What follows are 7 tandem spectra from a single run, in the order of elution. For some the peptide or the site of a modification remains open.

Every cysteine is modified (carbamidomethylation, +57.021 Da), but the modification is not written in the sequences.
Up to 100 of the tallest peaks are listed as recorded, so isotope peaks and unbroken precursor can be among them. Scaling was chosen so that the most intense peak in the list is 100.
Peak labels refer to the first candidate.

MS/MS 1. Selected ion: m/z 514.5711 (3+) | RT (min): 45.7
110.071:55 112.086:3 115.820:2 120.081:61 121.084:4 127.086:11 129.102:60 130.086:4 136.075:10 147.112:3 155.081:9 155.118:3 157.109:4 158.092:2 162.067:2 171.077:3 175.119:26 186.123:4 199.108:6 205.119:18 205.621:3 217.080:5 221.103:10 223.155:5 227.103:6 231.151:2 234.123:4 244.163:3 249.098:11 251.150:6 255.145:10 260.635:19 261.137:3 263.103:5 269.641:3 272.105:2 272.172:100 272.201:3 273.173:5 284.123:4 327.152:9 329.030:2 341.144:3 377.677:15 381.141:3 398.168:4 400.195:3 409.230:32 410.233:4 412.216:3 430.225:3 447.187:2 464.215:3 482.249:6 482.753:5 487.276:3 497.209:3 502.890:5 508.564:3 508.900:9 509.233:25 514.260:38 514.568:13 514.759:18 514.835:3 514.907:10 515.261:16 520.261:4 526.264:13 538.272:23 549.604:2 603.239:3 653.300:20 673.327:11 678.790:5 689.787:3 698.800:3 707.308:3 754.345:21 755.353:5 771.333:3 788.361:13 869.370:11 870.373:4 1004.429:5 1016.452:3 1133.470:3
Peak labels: imm. H = 110.071, imm. R-NH3 = 112.086, imm. F = 120.081, imm. F iso1 = 121.084, internal GP-CO = 127.086, internal GP = 155.081, y1-H2O = 157.109, y1-NH3 = 158.092, y1 = 175.119, b2 = 186.123, internal PE-CO = 199.108, y3^2+ = 205.119, y3^2+ iso1 = 205.621, internal DT = 217.080, internal PE = 227.103, y2-NH3 = 255.145, y4-H2O^2+ = 260.635, y4-H2O^2+ iso1 = 261.137, internal FD = 263.103, y4^2+ = 269.641, y2 = 272.172, y2 iso1 = 273.173, internal GPE = 284.123, y5^2+ = 327.152, internal PEN = 341.144, y6^2+ = 377.677, internal GPEN = 398.168, y3 = 409.230, y3 iso1 = 410.233, b4 = 412.216, precursor-H2O^3+ = 508.564, precursor-NH3^3+ = 508.900, b5-NH3 = 509.233, precursor^3+ = 514.568, y4-H2O = 520.261, b5 = 526.264, y4 = 538.272, internal PENFD = 603.239, y5 = 653.300, b6 = 673.327, y11^2+ = 678.790, y12-NH3^2+ = 698.800, y12^2+ = 707.308, y6 = 754.345, y6 iso1 = 755.353, b7-NH3 = 771.333, b7 = 788.361, y7 = 869.370, y7 iso1 = 870.373, b9 = 1004.429, y8 = 1016.452, b10 = 1133.470
Rank 1: KGPENFDTDEHPR [99%]

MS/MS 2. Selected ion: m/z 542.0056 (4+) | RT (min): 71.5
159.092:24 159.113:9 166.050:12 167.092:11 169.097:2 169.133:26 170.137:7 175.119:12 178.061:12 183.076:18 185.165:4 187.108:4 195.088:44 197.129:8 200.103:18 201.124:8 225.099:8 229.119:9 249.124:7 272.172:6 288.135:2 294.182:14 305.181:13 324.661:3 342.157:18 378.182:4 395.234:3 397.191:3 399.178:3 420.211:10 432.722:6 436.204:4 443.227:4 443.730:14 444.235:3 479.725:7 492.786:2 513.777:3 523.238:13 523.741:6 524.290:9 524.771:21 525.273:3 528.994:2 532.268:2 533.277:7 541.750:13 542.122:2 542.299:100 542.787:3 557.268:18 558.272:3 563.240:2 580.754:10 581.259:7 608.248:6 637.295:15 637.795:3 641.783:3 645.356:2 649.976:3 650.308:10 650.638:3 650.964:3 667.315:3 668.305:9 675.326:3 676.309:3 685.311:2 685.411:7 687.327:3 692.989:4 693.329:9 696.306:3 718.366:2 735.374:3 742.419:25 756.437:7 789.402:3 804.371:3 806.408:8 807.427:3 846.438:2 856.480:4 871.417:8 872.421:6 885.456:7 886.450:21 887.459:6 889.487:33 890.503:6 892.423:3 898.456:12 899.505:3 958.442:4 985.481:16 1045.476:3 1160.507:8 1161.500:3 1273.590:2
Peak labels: imm. W = 159.092, b2-NH3 = 183.076, b2 = 200.103, y3 = 305.181, b8^2+ = 397.191, y4 = 420.211, y7^2+ = 436.204, y8^2+ = 479.725, y9^2+ = 523.238, y9^2+ iso1 = 523.741, y5 = 557.268, y5 iso1 = 558.272, y10^2+ = 580.754, y10^2+ iso1 = 581.259, y11^2+ = 637.295, y11^2+ iso1 = 637.795, y6-H2O = 667.315, y6-NH3 = 668.305, b7 = 696.306, y7 = 871.417, y7 iso1 = 872.421, b9 = 892.423, y8 = 958.442, y9 = 1045.476, y10 = 1160.507, y11 = 1273.590
Rank 1: AQQSHSGPVLDSSWQHDGTK [99%]

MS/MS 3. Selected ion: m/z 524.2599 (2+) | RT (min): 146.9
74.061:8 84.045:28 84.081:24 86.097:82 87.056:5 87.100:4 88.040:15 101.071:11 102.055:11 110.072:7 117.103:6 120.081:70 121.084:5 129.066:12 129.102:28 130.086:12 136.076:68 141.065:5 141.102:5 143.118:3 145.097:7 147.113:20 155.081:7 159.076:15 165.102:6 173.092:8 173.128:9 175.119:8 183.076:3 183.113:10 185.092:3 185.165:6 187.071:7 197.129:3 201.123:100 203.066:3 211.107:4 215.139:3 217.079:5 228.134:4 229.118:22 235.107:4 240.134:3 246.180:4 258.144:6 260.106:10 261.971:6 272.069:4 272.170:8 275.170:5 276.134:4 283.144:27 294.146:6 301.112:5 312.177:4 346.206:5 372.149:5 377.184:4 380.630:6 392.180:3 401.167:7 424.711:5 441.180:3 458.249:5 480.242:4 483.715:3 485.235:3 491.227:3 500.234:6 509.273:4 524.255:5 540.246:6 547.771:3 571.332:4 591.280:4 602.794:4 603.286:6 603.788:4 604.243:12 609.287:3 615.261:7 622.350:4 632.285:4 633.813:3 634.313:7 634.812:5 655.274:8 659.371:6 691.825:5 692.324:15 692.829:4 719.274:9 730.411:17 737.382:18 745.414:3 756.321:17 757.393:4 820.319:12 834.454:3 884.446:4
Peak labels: imm. Q-NH3 = 84.045, imm. K-NH3 = 84.081, imm. L/I = 86.097, imm. L/I iso1 = 87.100, imm. D = 88.040, imm. Q = 101.071, imm. F = 120.081, imm. F iso1 = 121.084, y1-H2O = 129.102, y1-NH3 = 130.086, imm. Y = 136.076, y1 = 147.113, y2-NH3 = 258.144, y2 = 275.170, a2 = 283.144, y3 = 346.206, internal DLY = 392.180, y4 = 509.273, precursor^2+ = 524.255, y5 = 622.350, y6 = 737.382, y7 = 884.446
Rank 1: YFDLYAQK [99%]
Probably co-isolated: DLTDYM(ox)M(ox)K, charge 2, m/z 524.72; its peaks: b2 = 229.118, y2 = 294.146, y3 = 441.180, y4 = 604.243, y5 = 719.274, y6 = 820.319

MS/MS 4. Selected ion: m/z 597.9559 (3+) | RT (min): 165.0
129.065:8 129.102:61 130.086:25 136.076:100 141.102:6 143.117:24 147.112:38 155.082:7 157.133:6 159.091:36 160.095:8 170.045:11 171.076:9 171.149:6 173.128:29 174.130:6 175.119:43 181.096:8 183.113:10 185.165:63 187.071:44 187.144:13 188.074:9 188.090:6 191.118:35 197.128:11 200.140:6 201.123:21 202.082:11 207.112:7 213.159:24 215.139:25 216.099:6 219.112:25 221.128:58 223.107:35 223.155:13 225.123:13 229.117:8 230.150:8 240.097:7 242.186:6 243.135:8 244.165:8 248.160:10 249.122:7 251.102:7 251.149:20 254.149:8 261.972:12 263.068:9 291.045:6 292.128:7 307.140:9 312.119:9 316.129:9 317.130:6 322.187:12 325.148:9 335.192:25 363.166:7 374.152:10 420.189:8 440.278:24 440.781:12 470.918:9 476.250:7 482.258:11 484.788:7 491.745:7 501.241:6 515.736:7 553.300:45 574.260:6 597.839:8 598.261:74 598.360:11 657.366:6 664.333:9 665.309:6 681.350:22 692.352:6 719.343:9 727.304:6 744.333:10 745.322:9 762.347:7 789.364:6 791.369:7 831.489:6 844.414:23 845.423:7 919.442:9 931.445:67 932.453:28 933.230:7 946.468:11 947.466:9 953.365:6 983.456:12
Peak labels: y1-H2O = 129.102, y1-NH3 = 130.086, imm. Y = 136.076, y1 = 147.112, y3-H2O^2+ = 159.091, a2 = 191.118, b2 = 219.112, y2-H2O = 230.150, y2 = 248.160, b3-NH3 = 316.129, y3 = 335.192, internal YQA = 363.166, b4 = 420.189, y4 = 482.258, y5 = 553.300, b6 = 574.260, y6-NH3 = 664.333, y6 = 681.350, b8-H2O = 744.333, b8-NH3 = 745.322, b8 = 762.347, y7 = 844.414, y7 iso1 = 845.423, y8 = 931.445, y8 iso1 = 932.453
Rank 1: FANSPGSTVSYQAFSTK [99%]

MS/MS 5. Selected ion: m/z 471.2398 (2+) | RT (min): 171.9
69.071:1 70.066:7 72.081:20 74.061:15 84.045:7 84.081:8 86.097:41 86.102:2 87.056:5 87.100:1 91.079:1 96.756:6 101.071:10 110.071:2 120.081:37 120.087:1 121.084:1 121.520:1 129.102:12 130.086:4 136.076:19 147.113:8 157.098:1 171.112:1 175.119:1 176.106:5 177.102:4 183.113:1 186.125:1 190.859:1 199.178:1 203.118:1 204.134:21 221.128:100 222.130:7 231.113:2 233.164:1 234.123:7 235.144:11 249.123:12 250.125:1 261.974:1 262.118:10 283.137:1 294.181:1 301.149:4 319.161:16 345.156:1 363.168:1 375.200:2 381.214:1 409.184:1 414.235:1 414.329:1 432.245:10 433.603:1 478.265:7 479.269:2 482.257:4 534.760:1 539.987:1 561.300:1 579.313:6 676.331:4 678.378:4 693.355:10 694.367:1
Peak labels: a1 = 74.061, imm. K-NH3 = 84.081, imm. L/I = 86.097, imm. N = 87.056, imm. L/I iso1 = 87.100, imm. F = 120.081, imm. F iso1 = 121.084, y1-H2O = 129.102, y1-NH3 = 130.086, y1 = 147.113, a2 = 221.128, a2 iso1 = 222.130, b2-H2O = 231.113, internal FN-CO = 234.123, b2 = 249.123, b2 iso1 = 250.125, internal FN = 262.118, b3-H2O = 345.156, b3 = 363.168, y5-H2O = 561.300, y5 = 579.313, y6-NH3 = 676.331, y6 = 693.355
Rank 1: TFNGDFIK [75%]

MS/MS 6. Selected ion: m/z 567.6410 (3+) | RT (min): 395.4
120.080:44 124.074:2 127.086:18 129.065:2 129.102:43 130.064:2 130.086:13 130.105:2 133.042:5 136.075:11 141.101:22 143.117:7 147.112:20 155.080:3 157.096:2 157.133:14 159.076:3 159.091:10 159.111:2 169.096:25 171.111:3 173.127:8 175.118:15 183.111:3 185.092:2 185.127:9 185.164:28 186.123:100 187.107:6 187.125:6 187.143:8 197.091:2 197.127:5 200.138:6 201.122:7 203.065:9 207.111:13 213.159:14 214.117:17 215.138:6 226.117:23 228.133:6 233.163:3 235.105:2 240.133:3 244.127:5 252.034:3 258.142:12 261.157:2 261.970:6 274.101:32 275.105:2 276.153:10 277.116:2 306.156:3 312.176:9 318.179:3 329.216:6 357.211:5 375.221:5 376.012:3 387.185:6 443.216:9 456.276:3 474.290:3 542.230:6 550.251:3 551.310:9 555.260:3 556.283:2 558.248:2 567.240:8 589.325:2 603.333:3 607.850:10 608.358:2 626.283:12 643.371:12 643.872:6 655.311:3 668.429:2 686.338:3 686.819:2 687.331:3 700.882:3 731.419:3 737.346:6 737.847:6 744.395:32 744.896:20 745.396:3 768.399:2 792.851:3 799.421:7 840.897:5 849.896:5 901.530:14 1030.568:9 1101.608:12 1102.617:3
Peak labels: y1-H2O = 129.102, y1-NH3 = 130.086, y1-H2O iso1 = 130.105, y1 = 147.112, a2 = 186.123, a2 iso1 = 187.125, b2-NH3 = 197.091, b2 = 214.117, y2-H2O = 258.142, internal SDA = 274.101, internal SDA iso1 = 275.105, y2 = 276.153, y3-H2O = 357.211, y3 = 375.221, internal SDAL = 387.185, y4-H2O = 456.276, y4 = 474.290, y10^2+ = 551.310, y5 = 603.333, y11^2+ = 607.850, y11^2+ iso1 = 608.358, y12^2+ = 643.371, y12^2+ iso1 = 643.872, y13^2+ = 700.882, y6 = 731.419, y14^2+ = 744.395, y14^2+ iso1 = 744.896, y14^2+ iso2 = 745.396, y8 = 901.530, y9 = 1030.568, y10 = 1101.608, y10 iso1 = 1102.617
Rank 1: NVSDALAEGLKEVVEK [99%]

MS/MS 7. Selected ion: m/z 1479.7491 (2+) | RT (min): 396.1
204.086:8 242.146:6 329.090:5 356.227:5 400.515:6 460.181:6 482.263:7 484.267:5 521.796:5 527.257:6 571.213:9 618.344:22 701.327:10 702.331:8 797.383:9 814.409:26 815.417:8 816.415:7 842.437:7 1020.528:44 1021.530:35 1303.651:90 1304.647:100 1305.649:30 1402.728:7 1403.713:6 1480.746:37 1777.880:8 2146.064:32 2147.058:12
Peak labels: internal ECGL = 460.181, internal PDGVI = 482.263, y6 = 618.344, b6 = 701.327, b6 iso1 = 702.331, b7-NH3 = 797.383, b7 = 814.409, b7 iso1 = 815.417, b7 iso2 = 816.415, y10 = 1020.528, y10 iso1 = 1021.530, y13 = 1303.651, y13 iso1 = 1304.647, y13 iso2 = 1305.649, y14 = 1402.728
Rank 1: ILQECGLPDGVINFVPADGPTFGDTVVK [60%]

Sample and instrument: The sample derives from Trichoplax sp. H2. Sample details: material: whole animals. The digesting enzyme was trypsin. Which instrument and fragmentation? Q Exactive and HCD.